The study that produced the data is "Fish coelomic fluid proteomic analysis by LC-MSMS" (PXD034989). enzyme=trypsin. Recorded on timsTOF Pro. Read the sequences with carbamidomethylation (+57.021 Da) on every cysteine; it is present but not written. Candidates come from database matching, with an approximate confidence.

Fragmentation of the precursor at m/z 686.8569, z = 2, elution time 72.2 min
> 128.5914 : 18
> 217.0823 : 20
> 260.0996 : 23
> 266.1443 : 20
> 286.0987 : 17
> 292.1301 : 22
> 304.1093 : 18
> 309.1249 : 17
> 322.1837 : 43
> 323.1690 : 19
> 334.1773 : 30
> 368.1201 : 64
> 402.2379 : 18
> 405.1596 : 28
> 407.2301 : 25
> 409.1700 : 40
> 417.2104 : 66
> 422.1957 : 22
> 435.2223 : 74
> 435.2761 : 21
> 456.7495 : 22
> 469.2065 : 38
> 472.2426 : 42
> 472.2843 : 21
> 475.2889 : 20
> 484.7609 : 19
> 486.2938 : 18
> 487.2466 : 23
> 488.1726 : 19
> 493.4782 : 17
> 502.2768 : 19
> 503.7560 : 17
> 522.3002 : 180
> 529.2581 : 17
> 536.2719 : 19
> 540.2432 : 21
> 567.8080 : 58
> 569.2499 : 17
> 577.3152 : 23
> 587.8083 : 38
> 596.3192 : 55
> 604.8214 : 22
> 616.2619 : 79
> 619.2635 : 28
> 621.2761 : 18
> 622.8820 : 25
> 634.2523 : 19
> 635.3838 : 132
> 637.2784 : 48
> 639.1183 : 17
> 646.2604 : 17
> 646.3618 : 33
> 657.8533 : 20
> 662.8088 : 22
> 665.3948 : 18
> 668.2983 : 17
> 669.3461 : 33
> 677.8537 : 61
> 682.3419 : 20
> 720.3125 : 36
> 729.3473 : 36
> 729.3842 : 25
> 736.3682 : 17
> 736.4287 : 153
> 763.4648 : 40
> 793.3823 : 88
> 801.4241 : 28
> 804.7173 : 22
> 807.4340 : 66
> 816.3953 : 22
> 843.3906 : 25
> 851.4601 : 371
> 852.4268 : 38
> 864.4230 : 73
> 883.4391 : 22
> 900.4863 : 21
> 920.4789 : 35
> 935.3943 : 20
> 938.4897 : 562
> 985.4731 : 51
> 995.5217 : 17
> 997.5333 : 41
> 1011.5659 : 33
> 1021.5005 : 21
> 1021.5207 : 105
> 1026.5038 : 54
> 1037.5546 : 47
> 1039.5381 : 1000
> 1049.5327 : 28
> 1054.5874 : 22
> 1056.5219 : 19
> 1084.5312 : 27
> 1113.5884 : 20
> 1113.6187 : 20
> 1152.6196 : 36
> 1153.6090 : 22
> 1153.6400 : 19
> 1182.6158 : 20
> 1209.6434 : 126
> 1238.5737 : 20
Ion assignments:
* 322.18 = y2 +FR
* 522.30 = y4 +SI
* 635.38 = y5 +I
* 736.43 = y6 +T
* 851.46 = y7 +D
* 938.49 = y8 +S
* 1039.54 = y9 +T
* 1152.62 = y10 +I
* 1209.64 = y11 +G
* 334.18 = b3 +YGI
* 435.22 = b4 +T
* 637.28 = b6 +SD
* 920.48 = y8-H2O
* 1021.52 = y9-H2O
* 567.81 = y10-H2O(2+)
* 596.32 = y11-H2O(2+)
* 417.21 = b4-H2O
* 619.26 = b6-H2O
* 720.31 = b7-H2O
* 407.23 = a4
* 677.85 = p-H2O(2+)
* 217.08 = int. DT
* 405.16 = int. TSDT
Top hit: YGITSDTISIFR
Confidence in the match: 0.99
Elemental formula: C62H97N15O20 | Cleavages seen: 9 of 11 | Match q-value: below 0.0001 | Precursor neutral mass: 1371.699 Da | Order not shown by the fragments: S9-I10, F11-R12